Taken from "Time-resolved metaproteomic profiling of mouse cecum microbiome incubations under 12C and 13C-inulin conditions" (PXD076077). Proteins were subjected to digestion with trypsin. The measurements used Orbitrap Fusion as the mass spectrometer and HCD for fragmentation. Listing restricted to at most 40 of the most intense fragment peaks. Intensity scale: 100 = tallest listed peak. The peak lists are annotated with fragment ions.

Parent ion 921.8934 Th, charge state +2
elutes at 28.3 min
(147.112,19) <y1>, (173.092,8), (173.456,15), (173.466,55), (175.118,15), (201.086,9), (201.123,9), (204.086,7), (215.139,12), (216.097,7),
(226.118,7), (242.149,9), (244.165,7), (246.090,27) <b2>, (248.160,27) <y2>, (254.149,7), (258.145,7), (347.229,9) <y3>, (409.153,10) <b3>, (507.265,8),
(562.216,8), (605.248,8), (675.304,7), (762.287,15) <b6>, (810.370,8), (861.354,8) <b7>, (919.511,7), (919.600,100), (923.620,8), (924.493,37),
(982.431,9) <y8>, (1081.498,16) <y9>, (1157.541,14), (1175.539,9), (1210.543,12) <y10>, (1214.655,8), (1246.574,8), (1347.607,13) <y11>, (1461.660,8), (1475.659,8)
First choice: MNYSHEVENMC[+57.0215]TVTK
Reliability: confident
Also possible: -
Elemental formula: C75H119N21O27S3
Monoisotopic mass: 1841.7746 Da
Share of listed intensity explained: 28%
Neutral mass: 1841.772 Da
Order taken from the database: M1-N2, E8-T12